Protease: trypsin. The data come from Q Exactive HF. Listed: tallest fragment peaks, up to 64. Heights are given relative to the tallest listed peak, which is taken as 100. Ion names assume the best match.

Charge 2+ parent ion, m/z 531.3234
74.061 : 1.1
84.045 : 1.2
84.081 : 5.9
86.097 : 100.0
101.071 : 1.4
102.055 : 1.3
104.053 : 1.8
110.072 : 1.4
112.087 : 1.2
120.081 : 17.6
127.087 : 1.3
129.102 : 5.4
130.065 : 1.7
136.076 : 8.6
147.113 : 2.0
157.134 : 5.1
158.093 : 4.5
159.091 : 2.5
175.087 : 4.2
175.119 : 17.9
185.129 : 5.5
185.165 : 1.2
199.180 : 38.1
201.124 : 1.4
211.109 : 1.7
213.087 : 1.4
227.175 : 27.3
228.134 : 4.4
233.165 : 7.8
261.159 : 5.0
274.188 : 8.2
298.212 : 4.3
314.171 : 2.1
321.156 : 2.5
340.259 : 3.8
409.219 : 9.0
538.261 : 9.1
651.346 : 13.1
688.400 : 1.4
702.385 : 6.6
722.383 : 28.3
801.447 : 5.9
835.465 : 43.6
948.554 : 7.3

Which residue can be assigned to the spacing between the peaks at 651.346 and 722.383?
The two peaks differ by 71.037; this matches alanine (A), residue mass 71.037.

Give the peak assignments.
84.05 E-H2O immonium, 86.10 L/I immonium, 102.06 E immonium, 112.09 R-NH3 immonium, 136.08 Y immonium, 157.13 internal LA-CO, 158.09 y1-NH3, 175.12 y1, 185.13 internal LA, 199.18 a2, 227.18 b2, 298.21 internal LLA, 314.17 internal ALE, 321.16 y2-NH3, 340.26 b3, 409.22 y3, 538.26 y4, 651.35 y5, 722.38 y6, 835.47 y7, 948.55 y8

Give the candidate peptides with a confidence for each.
ILLALEAYR (99%)

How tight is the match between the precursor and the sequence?
m/z calculated: 531.3213. Resulting error: +3.9 ppm.